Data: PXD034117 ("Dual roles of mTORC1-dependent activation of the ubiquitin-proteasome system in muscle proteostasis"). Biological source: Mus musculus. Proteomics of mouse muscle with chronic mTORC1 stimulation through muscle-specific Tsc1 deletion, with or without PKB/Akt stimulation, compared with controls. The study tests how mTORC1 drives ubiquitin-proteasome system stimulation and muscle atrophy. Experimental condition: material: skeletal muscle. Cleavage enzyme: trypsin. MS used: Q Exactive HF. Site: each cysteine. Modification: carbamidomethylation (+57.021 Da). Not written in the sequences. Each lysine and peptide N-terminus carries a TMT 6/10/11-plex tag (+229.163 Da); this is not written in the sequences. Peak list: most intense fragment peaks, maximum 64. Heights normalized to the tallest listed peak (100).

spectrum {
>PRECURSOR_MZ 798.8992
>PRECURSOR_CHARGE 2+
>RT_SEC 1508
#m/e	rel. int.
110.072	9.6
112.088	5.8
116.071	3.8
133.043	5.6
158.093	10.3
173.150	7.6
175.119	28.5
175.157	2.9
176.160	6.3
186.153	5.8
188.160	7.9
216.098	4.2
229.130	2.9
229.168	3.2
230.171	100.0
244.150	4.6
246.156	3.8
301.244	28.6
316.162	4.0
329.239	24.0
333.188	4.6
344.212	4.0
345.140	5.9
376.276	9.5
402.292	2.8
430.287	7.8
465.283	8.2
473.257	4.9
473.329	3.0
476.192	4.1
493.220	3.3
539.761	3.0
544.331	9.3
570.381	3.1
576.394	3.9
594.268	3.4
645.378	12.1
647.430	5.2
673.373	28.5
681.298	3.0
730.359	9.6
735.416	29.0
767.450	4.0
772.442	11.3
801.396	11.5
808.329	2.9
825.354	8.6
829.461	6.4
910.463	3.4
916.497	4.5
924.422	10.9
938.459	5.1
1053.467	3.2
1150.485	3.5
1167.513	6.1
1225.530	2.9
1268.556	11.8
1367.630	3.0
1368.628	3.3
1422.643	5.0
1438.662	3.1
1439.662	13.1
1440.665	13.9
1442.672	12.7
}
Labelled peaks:
imm. R-NH3: 112.088
imm. C(cam): 133.043
y1-NH3: 158.093
y1: 175.119
TN internal: 216.098
y2-NH3: 229.130
cleaved tag: 230.171
y2: 246.156
a1: 301.244
y3-NH3: 316.162
b1: 329.239
y3: 333.188
TNE internal: 345.140
a2: 402.292
b2: 430.287
y4-NH3: 476.192
y4: 493.220
b3: 544.331
y5: 594.268
a4: 645.378
b4: 673.373
y6: 681.298
b5: 772.442
y8-NH3: 808.329
y8: 825.354
b6: 829.461
b7: 916.497
y9: 924.422
y10: 1053.467
y11-NH3: 1150.485
y11: 1167.513
y12: 1268.556
Rank 1: VTNEVGSSTCSAR - almost certain
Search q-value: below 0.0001 | Order not shown by the fragments: none